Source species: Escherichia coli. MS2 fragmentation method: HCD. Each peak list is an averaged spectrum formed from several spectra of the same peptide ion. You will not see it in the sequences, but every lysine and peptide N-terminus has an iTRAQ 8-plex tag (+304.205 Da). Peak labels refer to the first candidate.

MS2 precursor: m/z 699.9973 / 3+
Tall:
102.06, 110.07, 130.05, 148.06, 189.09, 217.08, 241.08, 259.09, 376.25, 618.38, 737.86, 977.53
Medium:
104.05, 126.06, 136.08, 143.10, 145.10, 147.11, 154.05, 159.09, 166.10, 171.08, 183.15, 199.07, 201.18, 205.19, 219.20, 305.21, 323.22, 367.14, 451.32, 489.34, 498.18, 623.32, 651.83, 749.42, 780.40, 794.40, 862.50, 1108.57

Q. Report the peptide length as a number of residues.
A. It has 16 residues.

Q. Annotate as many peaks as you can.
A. 148.06 y1, 376.25 b1, 489.34 b2, 618.38 b3, 749.42 b4, 862.50 b5, 977.53 b6, 1108.57 b7, 623.32 b8++, 651.83 b9++, 737.86 b11++, 794.40 b12++, 130.05 y1-H2O, 259.09 y2-H2O, 189.09 internal SE-CO, 199.07 internal SE-H2O, 217.08 internal SE, 367.14 internal HGGD, 102.06 imm(E), 104.05 imm(M), 110.07 imm(H), 305.21 whole tag

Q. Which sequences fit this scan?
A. ALEMIDMHGGDLFSEE
How sure: almost certain
Competing matches: none